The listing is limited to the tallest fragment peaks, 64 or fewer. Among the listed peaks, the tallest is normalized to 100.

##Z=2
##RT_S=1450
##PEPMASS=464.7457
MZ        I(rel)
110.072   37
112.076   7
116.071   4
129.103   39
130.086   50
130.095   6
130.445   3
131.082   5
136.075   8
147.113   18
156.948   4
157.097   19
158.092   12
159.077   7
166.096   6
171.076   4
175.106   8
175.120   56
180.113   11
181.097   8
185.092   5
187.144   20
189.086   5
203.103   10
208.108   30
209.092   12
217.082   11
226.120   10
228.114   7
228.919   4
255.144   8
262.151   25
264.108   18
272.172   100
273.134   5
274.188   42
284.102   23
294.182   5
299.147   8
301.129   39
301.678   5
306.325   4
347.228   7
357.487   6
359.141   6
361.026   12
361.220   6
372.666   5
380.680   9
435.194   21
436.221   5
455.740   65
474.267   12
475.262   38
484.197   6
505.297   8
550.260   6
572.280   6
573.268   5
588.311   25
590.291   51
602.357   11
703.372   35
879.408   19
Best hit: QPIDNVSR [99%]
Modifications: none
Elemental formula: C38H65N13O14
Calculated monoisotopic mass: 927.4774 Da
Precursor error: -0.6 ppm
Bond coverage: 6 of 7
Protein match: Integrator complex subunit 1 (INTS1, Q8N201)
Position in protein: 341-348
Species: Homo sapiens
Neutral mass: 927.477 Da
Annotated peaks: 158.09 = y1-NH3; 175.12 = y1; 208.11 = b2-H2O; 209.09 = b2-NH3; 226.12 = b2; 262.15 = y2; 361.22 = y3; 436.22 = b4-H2O; 455.74 = parent-H2O++; 475.26 = y4; 550.26 = b5-H2O; 572.28 = y5-H2O; 573.27 = y5-NH3; 590.29 = y5; 703.37 = y6

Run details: Sample origin: Homo sapiens. For digestion, trypsin was used. The data were collected using HCD fragmentation.